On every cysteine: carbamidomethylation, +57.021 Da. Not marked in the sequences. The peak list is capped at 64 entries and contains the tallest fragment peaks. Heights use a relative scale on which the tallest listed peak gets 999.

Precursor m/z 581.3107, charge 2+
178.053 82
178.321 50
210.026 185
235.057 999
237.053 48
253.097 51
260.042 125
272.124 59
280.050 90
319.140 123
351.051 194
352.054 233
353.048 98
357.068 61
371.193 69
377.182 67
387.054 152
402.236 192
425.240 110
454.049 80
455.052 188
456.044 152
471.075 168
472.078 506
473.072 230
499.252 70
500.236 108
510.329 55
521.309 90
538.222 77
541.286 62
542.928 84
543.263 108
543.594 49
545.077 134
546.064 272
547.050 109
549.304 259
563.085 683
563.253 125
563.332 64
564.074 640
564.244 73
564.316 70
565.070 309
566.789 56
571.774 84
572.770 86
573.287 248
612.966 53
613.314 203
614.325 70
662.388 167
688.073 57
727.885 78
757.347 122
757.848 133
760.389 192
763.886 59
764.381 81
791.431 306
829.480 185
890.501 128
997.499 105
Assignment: GDVVEIFPASK
How sure: 0.99
Modifications: none | Share of listed intensity explained: 18% | Bond coverage: 5 of 10 | Protein's organism: Staphylococcus aureus | Order taken from the database: G1-V3, P8-K11
Identified fragments:
178.053 82 unknown
178.321 50 unknown
210.026 185 unknown
235.057 999 unknown
237.053 48 unknown
253.097 51 unknown
260.042 125 unknown
272.124 59 b3
280.050 90 unknown
319.140 123 unknown
351.051 194 unknown
352.054 233 unknown
353.048 98 unknown
357.068 61 unknown
371.193 69 b4
377.182 67 unknown
387.054 152 unknown
402.236 192 y4
425.240 110 unknown
454.049 80 unknown
455.052 188 unknown
456.044 152 unknown
471.075 168 unknown
472.078 506 unknown
473.072 230 unknown
499.252 70 unknown
500.236 108 b5
510.329 55 unknown
521.309 90 unknown
538.222 77 unknown
541.286 62 unknown
542.928 84 unknown
543.263 108 unknown
543.594 49 unknown
545.077 134 unknown
546.064 272 unknown
547.050 109 unknown
549.304 259 y5
563.085 683 unknown
563.253 125 unknown
563.332 64 unknown
564.074 640 unknown
564.244 73 unknown
564.316 70 unknown
565.070 309 unknown
566.789 56 unknown
571.774 84 unknown
572.770 86 unknown
573.287 248 unknown
612.966 53 unknown
613.314 203 b6
614.325 70 unknown
662.388 167 y6
688.073 57 unknown
727.885 78 unknown
757.347 122 unknown
757.848 133 unknown
760.389 192 b7
763.886 59 unknown
764.381 81 unknown
791.431 306 y7
829.480 185 unknown
890.501 128 y8
997.499 105 b10-H2O

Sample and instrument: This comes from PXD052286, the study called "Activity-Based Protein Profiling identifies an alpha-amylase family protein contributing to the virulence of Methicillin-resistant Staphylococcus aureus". Sample species: Staphylococcus aureus. Experimental condition: strain: USA300 JE2; material: cells; medium: tryptic soy agar with 100 mM MgCl2; time: 24 h growth; extract: streptavidin enrichment of probe-labelled proteins. Enzyme: trypsin. MS2 spectra: CID, acquired on LTQ Orbitrap.